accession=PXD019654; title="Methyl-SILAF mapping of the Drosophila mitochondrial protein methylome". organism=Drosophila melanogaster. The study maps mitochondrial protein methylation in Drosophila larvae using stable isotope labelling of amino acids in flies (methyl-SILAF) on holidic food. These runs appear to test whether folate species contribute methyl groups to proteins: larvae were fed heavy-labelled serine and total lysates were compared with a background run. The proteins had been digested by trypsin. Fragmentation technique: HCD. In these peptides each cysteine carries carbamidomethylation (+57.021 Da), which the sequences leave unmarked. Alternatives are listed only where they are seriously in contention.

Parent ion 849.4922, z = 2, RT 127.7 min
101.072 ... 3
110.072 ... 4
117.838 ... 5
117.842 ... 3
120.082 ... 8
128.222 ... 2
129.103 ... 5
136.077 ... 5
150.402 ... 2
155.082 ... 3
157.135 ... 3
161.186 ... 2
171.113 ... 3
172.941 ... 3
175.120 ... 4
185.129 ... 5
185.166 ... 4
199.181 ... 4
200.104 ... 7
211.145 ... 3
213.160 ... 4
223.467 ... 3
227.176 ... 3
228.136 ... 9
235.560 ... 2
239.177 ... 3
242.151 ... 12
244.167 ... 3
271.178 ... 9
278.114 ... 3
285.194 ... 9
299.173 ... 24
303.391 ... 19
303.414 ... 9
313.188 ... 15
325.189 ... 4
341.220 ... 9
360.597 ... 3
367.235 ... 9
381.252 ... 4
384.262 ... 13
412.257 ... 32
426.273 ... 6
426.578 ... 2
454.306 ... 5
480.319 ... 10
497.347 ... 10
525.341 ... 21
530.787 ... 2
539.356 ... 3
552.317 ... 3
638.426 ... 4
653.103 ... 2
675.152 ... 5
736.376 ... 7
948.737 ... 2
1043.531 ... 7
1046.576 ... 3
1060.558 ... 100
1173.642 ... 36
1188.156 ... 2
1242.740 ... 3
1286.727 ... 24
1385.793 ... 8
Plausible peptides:
  IAGAVILPNLGGIYNGR (almost certain)
Molecular formula: C77H128N22O21 | Mass error: +4.4 ppm | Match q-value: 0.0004 | Organism: Drosophila melanogaster
Peak labels: 136.077 -> Y immonium; 157.135 -> a2; 171.113 -> AV internal; 175.120 -> y1; 185.129 -> b2; 185.166 -> VI-CO internal; 199.181 -> IL-CO internal; 200.104 -> AGA internal; 211.145 -> LP internal; 213.160 -> VI internal; 227.176 -> IL internal; 228.136 -> NL internal; 242.151 -> b3; 278.114 -> YN internal; 285.194 -> a4; 299.173 -> AGAV internal; 313.188 -> b4; 325.189 -> LPN internal; 341.220 -> GAVI internal; 384.262 -> a5; 412.257 -> b5; 497.347 -> a6; 525.341 -> b6; 530.787 -> y10^2; 552.317 -> PNLGGI internal; 638.426 -> b7; 736.376 -> y7; 1043.531 -> y10-NH3; 1060.558 -> y10; 1173.642 -> y11; 1286.727 -> y12; 1385.793 -> y13